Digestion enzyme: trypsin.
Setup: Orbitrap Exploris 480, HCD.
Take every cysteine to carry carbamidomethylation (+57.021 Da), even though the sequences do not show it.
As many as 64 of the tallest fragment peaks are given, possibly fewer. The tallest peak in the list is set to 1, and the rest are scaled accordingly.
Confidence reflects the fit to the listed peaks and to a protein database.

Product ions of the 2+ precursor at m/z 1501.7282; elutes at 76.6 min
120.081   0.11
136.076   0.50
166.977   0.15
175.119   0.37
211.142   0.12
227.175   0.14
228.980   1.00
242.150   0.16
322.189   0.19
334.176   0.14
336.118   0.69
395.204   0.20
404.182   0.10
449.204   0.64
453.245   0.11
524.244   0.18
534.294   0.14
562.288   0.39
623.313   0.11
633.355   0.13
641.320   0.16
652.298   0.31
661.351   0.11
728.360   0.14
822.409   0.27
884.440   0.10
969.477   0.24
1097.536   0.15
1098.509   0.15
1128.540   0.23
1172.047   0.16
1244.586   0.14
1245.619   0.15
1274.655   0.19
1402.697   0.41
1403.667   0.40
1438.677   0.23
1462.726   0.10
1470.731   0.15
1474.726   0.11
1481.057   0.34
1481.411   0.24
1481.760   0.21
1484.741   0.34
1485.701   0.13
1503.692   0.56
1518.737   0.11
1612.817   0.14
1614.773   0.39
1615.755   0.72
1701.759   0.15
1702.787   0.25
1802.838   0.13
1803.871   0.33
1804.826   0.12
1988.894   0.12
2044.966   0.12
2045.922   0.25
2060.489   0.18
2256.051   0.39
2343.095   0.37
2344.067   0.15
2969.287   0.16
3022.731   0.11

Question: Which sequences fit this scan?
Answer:
- DGYLLVSPLGGQTSPDGTFQFGIQEGYR (confident, 99%)

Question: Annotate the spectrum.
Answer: 120.081: immonium F, 136.076: immonium Y, 175.119: y1, 334.176: int. GYL, 336.118: b3, 395.204: y3, 449.204: b4, 453.245: int. PLGGQ, 524.244: y4, 534.294: a5, 562.288: b5, 652.298: y5, 661.351: b6, 822.409: y7, 969.477: y8, 1097.536: y9, 1244.586: y10, 1402.697: y12, 1614.773: y14, 1701.759: y15, 1802.838: y16, 2044.966: y19

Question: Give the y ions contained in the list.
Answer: y1, y3, y4, y5, y7, y8, y9, y10, y12, y14, y15, y16 and y19.

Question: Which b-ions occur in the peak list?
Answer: b3, b4, b5 and b6.

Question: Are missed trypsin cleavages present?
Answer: No missed sites.